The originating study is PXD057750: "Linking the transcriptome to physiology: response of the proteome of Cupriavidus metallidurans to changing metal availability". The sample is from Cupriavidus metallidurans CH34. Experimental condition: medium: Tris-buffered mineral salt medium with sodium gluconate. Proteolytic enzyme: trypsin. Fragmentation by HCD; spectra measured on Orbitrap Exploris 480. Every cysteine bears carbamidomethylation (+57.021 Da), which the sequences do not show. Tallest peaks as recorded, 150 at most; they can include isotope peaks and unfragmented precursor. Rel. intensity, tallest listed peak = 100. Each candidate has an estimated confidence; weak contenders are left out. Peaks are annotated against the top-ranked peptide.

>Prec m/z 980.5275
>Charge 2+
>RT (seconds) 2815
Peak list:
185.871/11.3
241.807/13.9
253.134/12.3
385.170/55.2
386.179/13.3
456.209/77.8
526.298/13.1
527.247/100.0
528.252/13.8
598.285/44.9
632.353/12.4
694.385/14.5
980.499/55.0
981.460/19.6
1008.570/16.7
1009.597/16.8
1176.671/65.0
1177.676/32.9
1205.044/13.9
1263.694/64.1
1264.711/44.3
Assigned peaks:
1008.570 → y11
1176.671 → y13 +PA
1263.694 → y14 +S
632.353 → y14^2
385.170 → b4
456.209 → b5 +A
527.247 → b6 +A
598.285 → b7 +A
526.298 → int PAASAK
528.252 → b6 13C
1177.676 → y13 13C
ID: [Gln->pyro-Glu]-QTTAAAAVSPAPAASAKPAPAK, probability 90%
Mods: cyclisation to pyroglutamate on the N-terminus
Molecular formula: C86H142N24O28
Monoisotopic mass: 1959.0425 Da
Mass error: -1.1 ppm
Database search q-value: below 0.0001
Observed mass: 1959.040 Da
Residues the ladder does not order: Q1-A4, P10-A11, P12-K22